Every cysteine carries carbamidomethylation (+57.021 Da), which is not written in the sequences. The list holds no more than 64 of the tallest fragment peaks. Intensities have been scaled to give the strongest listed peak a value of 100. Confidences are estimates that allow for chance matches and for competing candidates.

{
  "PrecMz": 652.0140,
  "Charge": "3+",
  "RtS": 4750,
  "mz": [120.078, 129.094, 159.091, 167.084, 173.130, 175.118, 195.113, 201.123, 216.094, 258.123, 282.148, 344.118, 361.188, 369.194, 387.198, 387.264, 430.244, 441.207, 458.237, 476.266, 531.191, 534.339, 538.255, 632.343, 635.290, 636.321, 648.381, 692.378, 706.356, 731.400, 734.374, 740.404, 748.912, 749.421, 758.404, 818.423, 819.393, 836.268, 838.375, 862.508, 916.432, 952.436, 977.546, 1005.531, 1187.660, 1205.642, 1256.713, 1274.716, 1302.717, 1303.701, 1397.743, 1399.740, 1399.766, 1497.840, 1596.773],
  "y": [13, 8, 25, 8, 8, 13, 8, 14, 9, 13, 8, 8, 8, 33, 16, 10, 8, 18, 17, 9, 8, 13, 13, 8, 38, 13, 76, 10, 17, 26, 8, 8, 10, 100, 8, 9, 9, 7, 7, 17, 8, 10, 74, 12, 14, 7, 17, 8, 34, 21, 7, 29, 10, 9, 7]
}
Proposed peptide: VTWAPPPS(+27.99)IDLTNFLVR
Certainty: more likely than not, 80%
Precursor neutral mass: 1953.020 Da
Annotated peaks:
* 159.091 = imm(W)
* 173.130 = a2
* 175.118 = y1
* 195.113 = internal PP
* 201.123 = b2
* 258.123 = internal WA
* 369.194 = b3-H2O
* 387.198 = b3
* 387.264 = y3
* 430.244 = a4
* 458.237 = b4
* 534.339 = y4
* 648.381 = y5
* 731.400 = b7-H2O
* 740.404 = y13-NH3^2+
* 748.912 = y13^2+
* 749.421 = y6
* 862.508 = y7
* 977.546 = y8
* 1187.660 = y10-H2O
* 1205.642 = b11
* 1302.717 = y11
* 1399.766 = y12

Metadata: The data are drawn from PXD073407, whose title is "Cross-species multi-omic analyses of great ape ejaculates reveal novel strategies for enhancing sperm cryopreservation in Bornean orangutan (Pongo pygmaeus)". The study's record names Pan troglodytes and Pongo pygmaeus. Proteolytic enzyme: trypsin. Instrument used: Orbitrap Fusion.